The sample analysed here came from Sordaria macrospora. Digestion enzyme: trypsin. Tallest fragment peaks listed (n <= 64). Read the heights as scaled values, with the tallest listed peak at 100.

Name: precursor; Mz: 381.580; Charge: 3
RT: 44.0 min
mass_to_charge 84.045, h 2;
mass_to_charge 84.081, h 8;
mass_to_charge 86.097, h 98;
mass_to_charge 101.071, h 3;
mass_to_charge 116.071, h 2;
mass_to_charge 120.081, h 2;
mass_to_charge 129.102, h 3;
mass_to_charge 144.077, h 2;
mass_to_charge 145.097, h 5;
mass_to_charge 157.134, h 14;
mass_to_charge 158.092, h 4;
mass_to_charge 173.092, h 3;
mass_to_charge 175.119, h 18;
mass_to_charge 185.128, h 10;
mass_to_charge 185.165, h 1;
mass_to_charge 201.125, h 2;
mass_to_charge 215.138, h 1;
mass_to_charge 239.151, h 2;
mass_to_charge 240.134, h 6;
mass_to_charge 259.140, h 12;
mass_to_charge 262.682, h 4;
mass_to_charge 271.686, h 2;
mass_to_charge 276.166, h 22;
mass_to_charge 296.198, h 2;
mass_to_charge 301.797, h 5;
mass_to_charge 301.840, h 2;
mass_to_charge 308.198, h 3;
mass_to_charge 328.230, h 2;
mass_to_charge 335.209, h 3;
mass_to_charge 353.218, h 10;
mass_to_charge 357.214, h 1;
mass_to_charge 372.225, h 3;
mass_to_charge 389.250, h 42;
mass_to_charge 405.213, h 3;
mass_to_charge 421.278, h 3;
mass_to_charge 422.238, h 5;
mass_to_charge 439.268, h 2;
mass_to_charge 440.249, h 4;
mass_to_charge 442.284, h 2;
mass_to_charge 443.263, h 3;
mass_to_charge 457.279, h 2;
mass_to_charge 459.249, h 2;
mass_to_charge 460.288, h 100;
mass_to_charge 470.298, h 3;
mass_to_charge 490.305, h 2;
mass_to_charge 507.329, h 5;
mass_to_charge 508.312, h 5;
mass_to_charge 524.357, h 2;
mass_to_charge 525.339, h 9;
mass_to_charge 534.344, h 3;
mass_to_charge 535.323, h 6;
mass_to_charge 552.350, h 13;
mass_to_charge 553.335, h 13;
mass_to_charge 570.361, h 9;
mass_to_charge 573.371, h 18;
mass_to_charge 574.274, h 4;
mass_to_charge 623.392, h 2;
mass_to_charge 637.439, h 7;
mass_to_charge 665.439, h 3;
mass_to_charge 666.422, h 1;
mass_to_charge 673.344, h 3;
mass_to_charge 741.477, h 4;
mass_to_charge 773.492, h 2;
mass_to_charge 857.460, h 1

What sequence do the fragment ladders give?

Taking the precursor at m/z 381.580 with its charge of 3+, we get a neutral mass of 1141.718 Da.

y series | from C-terminus | start H2O + H+ (19.018):
y1 175.119: +156.101 = R
y2 276.166: +101.047 = T
y3 389.250: +113.084 = L/I
y4 460.288: +71.038 = A
y5 573.371: +113.083 = L/I
y7 773.492: +200.121 = a mass that would fit L/I + S, or T + V
The whole peptide (MH+) lies 369.23 above the last y ion, matching residues not identified by this step

Start at 1.007 (a proton) and follow the b series from the N-terminus:
b? 457.279: +456.272 = residues not identified by this step
b? 570.361: +113.082 = L/I

Across the two ladders, b 457.279 to the complement of y 773.492: 87.04 = S

Result: <gap 369.23>SLLALTR, incomplete where a mass is shown. L = Leu or Ile.

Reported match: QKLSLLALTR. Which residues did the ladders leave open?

- QKL: calculated 369.238, observed 369.23
The whole peptide comes to 1141.718 Da, against 1141.718 measured.

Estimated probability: 99%
Peak annotations:
mz,ion
175.12,y1 +R
276.17,y2 +T
389.25,y3 +L
460.29,y4 +A
573.37,y5 +L
773.49,y7 +SL
296.20,y8(3+) +L
457.28,b4
570.36,b5 +L
158.09,y1-17
259.14,y2-17
372.23,y3-17
443.26,y4-17
239.15,b2-18
240.13,b2-17
120.08,b2-18(2+)
353.22,b3-17
439.27,b4-18
440.25,b4-17
552.35,b5-18
553.34,b5-17
665.44,b6-18
666.42,b6-17
101.07,a1
157.13,internal LA-28
185.13,internal LA
201.13,internal LS
215.14,internal LT
84.05,imm. Q-17
84.08,imm. K-17
86.10,imm. L/I
Probably mixed in: TAIALVDFHR (3+, m/z 381.55): b2 173.09, b4 357.21, y3 459.25, b5 470.30, y4 574.27, y5 673.34, y7 857.46